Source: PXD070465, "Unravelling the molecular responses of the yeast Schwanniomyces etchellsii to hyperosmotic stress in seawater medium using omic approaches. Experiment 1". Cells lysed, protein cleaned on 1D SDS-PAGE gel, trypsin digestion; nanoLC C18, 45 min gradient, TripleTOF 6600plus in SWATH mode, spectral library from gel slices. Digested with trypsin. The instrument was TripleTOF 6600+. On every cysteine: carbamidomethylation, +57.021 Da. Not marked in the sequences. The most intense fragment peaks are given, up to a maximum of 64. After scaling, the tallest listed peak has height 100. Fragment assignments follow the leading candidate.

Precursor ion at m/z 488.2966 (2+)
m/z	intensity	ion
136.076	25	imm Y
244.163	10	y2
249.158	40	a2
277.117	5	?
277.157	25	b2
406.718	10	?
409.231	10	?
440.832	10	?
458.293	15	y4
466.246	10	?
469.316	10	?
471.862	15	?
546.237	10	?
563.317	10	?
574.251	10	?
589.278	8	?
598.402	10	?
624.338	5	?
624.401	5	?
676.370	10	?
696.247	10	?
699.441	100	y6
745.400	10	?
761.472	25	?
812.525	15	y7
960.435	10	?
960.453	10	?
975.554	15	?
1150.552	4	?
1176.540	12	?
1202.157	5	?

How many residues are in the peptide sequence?
8 residues in total.

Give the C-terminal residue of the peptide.
Lysine (K)

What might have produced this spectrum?
YILQITPK
Probability correct: 98%

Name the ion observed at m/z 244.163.
At m/z 244.163 the ion is y2, which denotes the last 2 residues (PK), charge 1+.

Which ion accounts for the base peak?
m/z 699.441 is labelled y6, which refers to the last 6 residues (LQITPK), charge 1+.

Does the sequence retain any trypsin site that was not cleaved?
Missed cleavages: none.

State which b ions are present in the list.
b2.